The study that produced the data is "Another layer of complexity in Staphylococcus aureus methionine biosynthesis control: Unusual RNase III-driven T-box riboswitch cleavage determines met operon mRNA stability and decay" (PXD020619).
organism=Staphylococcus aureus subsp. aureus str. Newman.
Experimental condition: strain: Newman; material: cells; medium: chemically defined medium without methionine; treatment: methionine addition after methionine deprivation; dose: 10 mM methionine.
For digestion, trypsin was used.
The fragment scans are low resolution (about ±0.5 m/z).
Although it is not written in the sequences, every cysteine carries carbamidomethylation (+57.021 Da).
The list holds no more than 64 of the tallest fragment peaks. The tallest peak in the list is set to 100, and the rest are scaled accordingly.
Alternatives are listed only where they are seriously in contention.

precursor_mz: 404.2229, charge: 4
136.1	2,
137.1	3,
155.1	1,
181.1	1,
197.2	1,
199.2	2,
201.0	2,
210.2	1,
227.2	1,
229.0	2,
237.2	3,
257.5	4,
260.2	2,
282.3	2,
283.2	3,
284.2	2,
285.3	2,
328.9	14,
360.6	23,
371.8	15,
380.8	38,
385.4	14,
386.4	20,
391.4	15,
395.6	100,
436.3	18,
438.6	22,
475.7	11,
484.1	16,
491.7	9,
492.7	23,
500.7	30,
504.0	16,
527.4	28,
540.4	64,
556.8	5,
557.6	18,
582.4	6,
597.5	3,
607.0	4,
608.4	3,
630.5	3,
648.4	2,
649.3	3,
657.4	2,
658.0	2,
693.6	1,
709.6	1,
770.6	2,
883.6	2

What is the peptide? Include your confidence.
1. NGETVEIEIDK[Label:13C(6)15N(2)]GK[Label:13C(6)15N(2)]R[Label:13C(6)15N(4)]	0.99

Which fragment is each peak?
436.3: y7^2
492.7: y8^2
328.9: y8^3
557.6: y9^2
607.0: y10^2
657.4: y11^2
438.6: y11^3
500.7: y13^3
648.4: y11-18^2
283.2: b3-18

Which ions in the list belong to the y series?
y7, y8, y9, y10, y11 and y13.

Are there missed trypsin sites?
None.

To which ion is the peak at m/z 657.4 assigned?
m/z 657.4 is due to y11^2, that is, the last 11 residues (TVEIEIDKGKR), charge 2+.